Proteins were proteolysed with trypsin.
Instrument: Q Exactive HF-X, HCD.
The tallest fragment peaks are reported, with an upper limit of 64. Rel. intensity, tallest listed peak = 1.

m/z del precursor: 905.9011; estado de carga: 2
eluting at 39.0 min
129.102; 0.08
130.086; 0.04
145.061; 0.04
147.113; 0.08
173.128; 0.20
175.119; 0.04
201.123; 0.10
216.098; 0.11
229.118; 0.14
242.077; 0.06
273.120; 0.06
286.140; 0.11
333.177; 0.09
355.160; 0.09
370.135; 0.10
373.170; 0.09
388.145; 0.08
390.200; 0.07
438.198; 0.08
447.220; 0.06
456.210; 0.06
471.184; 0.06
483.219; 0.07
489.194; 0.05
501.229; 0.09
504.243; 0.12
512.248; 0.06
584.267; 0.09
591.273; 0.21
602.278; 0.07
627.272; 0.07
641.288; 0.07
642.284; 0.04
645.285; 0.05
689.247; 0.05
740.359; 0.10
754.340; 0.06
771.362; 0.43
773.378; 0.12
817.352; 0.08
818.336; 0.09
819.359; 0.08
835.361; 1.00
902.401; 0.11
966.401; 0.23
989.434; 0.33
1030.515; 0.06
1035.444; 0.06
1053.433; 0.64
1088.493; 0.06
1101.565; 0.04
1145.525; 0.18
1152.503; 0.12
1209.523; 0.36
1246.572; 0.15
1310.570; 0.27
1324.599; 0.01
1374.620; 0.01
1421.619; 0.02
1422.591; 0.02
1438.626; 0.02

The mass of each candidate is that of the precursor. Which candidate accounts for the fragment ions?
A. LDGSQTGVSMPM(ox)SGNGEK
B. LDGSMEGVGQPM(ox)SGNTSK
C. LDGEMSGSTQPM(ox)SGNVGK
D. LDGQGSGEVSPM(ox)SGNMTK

Answer: A

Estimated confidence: 99%
Annotated peaks: 129.102 = y1-H2O+, 130.086 = y1-NH3+, 145.061 = internal-GS, 147.113 = y1+, 201.123 = a2+, 216.098 = internal-SQ, 229.118 = b2+, 273.120 = internal-GSQ, 286.140 = b3+, 333.177 = y3+, 355.160 = b4-H2O+, 373.170 = b4+, 388.145 = internal-DGSQ, 447.220 = y4+, 483.219 = b5-H2O+, 501.229 = b5+, 504.243 = y5+, 584.267 = b6-H2O+, 591.273 = y6+, 602.278 = b6+, 641.288 = b7-H2O+, 740.359 = b8-H2O+, 771.362 = y8-CH4SO+, 817.352 = y8-H2O+, 818.336 = y8-NH3+, 835.361 = y8+, 902.401 = y9-CH4SO+, 966.401 = y9+, 989.434 = y10-CH4SO+, 1053.433 = y10+, 1145.525 = y12-CH4SO+, 1152.503 = y11+, 1209.523 = y12+, 1246.572 = y13-CH4SO+, 1310.570 = y13+, 1438.626 = y14+